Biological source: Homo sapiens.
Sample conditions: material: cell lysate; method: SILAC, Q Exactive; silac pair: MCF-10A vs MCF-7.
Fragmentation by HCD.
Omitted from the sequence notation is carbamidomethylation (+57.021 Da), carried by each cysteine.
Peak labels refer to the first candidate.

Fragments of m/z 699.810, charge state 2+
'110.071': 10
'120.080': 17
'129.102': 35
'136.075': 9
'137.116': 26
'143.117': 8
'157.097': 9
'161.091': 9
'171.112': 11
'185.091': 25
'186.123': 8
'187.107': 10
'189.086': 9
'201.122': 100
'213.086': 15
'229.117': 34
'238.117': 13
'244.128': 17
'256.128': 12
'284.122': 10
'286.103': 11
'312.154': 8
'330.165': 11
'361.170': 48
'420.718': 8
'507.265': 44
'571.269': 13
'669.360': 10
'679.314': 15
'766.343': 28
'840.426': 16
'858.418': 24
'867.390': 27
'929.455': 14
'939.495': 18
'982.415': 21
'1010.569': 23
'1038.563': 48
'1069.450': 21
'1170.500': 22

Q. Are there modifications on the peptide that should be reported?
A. Negative.

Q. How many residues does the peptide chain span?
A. Residues: 13.

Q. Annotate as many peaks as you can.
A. {"y4": 507.265, "y6 +GD": 679.314, "y7 +S": 766.343, "y8 +T": 867.390, "y9 +D": 982.415, "y10 +S": 1069.450, "y11 +T": 1170.500, "b2 +DI": 229.117, "b3 +T": 330.165, "b3-H2O": 312.154, "a2": 201.122, "internal TS-CO": 161.091, "internal TS": 189.086, "imm(F)": 120.080}

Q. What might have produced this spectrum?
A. DITSDTSGDFRNA [very strong]

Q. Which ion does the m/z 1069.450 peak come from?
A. m/z 1069.450 is y10: the last 10 residues (SDTSGDFRNA), charge 1+.